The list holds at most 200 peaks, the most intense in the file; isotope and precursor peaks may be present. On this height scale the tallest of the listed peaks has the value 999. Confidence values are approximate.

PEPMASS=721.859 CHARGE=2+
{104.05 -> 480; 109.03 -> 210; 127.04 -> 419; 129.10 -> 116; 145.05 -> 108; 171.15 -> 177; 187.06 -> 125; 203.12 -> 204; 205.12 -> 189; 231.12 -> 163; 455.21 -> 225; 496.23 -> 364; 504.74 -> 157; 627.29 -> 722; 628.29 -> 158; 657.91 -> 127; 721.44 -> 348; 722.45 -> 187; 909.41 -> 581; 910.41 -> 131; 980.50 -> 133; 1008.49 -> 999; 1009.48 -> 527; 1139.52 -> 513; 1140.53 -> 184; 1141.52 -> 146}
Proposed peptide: DIFHNPQGVMVVS [very likely]
Elemental formula: C64H99N17O19S
Monoisotopic mass: 1441.7024 Da
Intensity explained: 68%
Bond coverage: 5 of 12
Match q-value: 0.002
Source protein: Glucooligosaccharide oxidase, putative (AFUA_6G14340, Q4WL94)
Protein positions: 464-476
Order taken from the database: D1-N5, P6-G8, V12-S13
Fragment ions:
  1008.49 b9
  627.29 b5
  909.41 b8
  1139.52 b10
  104.05 immonium M
  496.23 b9-NH3 2+
  455.21 b8 2+
  203.12 int VM-CO
  205.12 y2
  1140.53 b10 13C
  231.12 int VM
  628.29 b5 13C
  504.74 b9 2+
  980.50 a9
  910.41 b8 13C

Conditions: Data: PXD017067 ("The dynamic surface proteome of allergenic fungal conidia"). The protein sample was treated with trypsin for digestion. MS instrument: Q Exactive.